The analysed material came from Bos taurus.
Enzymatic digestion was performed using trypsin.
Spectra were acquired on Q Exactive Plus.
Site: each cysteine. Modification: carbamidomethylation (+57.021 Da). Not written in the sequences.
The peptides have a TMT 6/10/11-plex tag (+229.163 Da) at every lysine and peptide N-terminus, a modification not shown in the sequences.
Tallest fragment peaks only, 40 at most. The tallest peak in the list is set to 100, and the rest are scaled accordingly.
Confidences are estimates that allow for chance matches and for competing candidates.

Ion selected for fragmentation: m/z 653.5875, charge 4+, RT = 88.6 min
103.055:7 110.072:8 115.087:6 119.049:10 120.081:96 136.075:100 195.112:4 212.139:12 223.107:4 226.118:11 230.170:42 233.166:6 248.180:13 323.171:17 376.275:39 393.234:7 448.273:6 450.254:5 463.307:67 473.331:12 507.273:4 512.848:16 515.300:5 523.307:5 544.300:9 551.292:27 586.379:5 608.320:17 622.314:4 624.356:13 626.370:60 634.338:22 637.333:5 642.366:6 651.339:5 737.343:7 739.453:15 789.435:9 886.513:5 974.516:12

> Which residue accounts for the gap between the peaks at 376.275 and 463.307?
Gap: 87.032 | Match: serine (S) | Residue mass: 87.032

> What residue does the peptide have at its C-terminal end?
Lysine, i.e. K.

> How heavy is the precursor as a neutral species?
The neutral mass is 2610.321 Da, from (m/z − 1.00728) × 4.

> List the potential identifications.
YGTTPPQLDADSSYFLYSK
Conf.: 0.99
Also possible: none

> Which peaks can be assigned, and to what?
136.08 is imm Y, 120.08 is imm F, 463.31 is y2, 626.37 is y3, 230.17 is cleaved tag, 376.28 is y1, 634.34 is b4-H2O, 323.17 is internal PPQ, 739.45 is y4, 974.52 is b7, 226.12 is internal PQ, 393.23 is b1, 450.25 is b2, 523.31 is a3, 622.31 is internal PPQLDA, 195.11 is internal PP

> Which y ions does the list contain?
y1, y2, y3 and y4.

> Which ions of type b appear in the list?
b1, b2 and b7.

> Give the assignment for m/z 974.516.
At m/z 974.516: b7, corresponding to the first 7 residues (YGTTPPQ), charge 1+.

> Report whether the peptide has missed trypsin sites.
Missed sites: 0.